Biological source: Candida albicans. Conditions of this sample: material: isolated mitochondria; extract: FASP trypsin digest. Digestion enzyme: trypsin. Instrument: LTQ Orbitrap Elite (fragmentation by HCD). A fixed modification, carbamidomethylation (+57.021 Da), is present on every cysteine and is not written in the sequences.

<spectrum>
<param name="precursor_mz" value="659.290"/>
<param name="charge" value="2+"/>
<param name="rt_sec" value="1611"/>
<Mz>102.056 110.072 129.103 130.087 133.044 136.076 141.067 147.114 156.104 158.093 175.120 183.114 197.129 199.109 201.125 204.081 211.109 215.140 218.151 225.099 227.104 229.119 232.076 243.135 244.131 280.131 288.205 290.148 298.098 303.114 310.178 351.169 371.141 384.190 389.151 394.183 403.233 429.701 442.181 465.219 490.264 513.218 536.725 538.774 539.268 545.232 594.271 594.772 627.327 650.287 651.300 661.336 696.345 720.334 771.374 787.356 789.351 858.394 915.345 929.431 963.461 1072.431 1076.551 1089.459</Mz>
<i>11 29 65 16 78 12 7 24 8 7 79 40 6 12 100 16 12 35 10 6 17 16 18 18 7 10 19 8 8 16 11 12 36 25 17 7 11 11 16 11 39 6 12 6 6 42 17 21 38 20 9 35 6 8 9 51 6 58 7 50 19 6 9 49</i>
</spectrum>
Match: EVCAACHSLDR [99%]
Modifications: only the fixed ones
Chemical formula: C51H84N18O19S2
Backbone bonds with an ion: 10 of 10
Species: Candida albicans
Neutral mass: 1316.565 Da
Residues whose order the peaks leave open: none
Peak assignments:
102.056: a1
110.072: immonium H
133.044: immonium C(cam)
158.093: y1-NH3
175.120: y1
201.125: a2
204.081: internal CA-CO
211.109: b2-H2O
225.099: internal HS
229.119: b2
232.076: internal CA
290.148: y2
298.098: internal CH
303.114: internal CAA
371.141: b3-H2O
389.151: b3
394.183: y6++
403.233: y3
429.701: y7++
442.181: b4-H2O
465.219: y8++
490.264: y4
513.218: b5-H2O
536.725: y9-NH3++
545.232: y9++
594.772: y10++
627.327: y5
650.287: p-H2O++
787.356: y6
858.394: y7
915.345: b8
929.431: y8
1072.431: y9-NH3
1089.459: y9